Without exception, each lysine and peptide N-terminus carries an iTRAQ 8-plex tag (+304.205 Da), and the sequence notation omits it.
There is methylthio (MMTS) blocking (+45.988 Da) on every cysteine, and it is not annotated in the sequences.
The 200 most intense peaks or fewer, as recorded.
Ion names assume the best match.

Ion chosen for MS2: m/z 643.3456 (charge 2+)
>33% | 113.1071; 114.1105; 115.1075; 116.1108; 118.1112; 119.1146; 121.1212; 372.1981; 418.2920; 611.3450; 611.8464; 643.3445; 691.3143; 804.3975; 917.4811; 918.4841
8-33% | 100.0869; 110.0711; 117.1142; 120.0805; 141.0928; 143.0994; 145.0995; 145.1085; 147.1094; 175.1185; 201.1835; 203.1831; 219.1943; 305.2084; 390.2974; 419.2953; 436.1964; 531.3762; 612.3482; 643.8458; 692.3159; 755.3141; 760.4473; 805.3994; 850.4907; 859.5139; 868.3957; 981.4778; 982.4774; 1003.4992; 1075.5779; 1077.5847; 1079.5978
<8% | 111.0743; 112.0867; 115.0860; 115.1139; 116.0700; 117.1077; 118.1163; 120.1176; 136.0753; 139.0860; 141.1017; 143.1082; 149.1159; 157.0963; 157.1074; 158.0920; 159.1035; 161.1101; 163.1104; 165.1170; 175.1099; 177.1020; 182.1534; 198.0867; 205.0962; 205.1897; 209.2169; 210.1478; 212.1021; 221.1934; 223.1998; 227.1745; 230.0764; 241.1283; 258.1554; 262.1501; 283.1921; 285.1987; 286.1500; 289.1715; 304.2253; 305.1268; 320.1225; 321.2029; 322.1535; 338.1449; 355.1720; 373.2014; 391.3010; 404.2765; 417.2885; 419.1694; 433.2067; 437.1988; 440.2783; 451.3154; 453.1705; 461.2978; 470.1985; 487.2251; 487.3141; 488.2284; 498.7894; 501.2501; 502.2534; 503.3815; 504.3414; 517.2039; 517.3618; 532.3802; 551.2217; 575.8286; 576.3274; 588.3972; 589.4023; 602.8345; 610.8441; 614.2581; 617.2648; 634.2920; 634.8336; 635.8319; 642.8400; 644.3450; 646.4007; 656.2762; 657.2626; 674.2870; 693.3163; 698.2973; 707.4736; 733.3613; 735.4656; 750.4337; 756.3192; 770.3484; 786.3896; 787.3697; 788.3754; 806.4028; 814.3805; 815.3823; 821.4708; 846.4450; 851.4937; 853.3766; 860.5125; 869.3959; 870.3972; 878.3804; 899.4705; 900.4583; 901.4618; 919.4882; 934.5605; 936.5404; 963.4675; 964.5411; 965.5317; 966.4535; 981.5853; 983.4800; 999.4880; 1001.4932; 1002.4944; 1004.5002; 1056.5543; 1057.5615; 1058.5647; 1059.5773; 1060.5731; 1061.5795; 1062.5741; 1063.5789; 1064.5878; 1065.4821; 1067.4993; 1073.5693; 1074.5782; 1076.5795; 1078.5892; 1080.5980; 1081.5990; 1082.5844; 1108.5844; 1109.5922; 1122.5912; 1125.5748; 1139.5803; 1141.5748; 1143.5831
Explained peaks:
175.1185: y1
322.1535: y2
436.1964: y3
551.2217: y4
698.2973: y5
755.3141: y6
868.3957: y7
418.2920: b1
531.3762: b2
588.3972: b3
735.4656: b4
850.4907: b5
964.5411: b6
157.1074: y1-H2O
158.0920: y1-NH3
258.1554: y2-CH4SO
305.1268: y2-NH3
372.1981: y3-CH4SO
419.1694: y3-NH3
487.2251: y4-CH4SO
634.2920: y5-CH4SO
691.3143: y6-CH4SO
804.3975: y7-CH4SO
390.2974: a1
503.3815: a2
707.4736: a4
936.5404: a6
611.3450: p-CH4SO++
634.8336: p-NH3++
643.3445: p++
320.1225: internal GFD
433.2067: internal IGFD
112.0867: immonium R-NH3
113.1071: tag reporter
114.1105: tag reporter
115.1075: tag reporter
115.1139: tag reporter
116.1108: tag reporter
117.1077: tag reporter
117.1142: tag reporter
118.1112: tag reporter
118.1163: tag reporter
119.1146: tag reporter
120.1176: tag reporter
121.1212: tag reporter
373.2014: y3-CH4SO 13C
391.3010: a1 13C
419.2953: b1 13C
437.1988: y3 13C
488.2284: y4-CH4SO 13C
532.3802: b2 13C
589.4023: b3 13C
611.8464: p-CH4SO++ 13C
612.3482: p-CH4SO++ 13C2
643.8458: p++ 13C
644.3450: p++ 13C2
692.3159: y6-CH4SO 13C
693.3163: y6-CH4SO 13C2
756.3192: y6 13C
805.3994: y7-CH4SO 13C
806.4028: y7-CH4SO 13C2
851.4937: b5 13C
869.3959: y7 13C
870.3972: y7 13C2
Assignment: IIGFDNM(+15.99)R - secure, 99%
Mods: oxidation on M7
Calculated mass: 1284.6803 Da
Mass error: -2.8 ppm
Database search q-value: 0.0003
Residues whose order the peaks leave open: none

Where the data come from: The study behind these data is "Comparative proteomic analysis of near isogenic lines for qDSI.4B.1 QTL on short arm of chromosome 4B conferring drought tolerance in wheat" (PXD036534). Taxon: Triticum aestivum. Sample details: strain: near-isogenic line pair qDSI.4B.1-8; material: flag leaf; time: 7 days after anthesis; fraction: 8. Enzyme used for proteolysis: trypsin. Instrument | Q Exactive HF.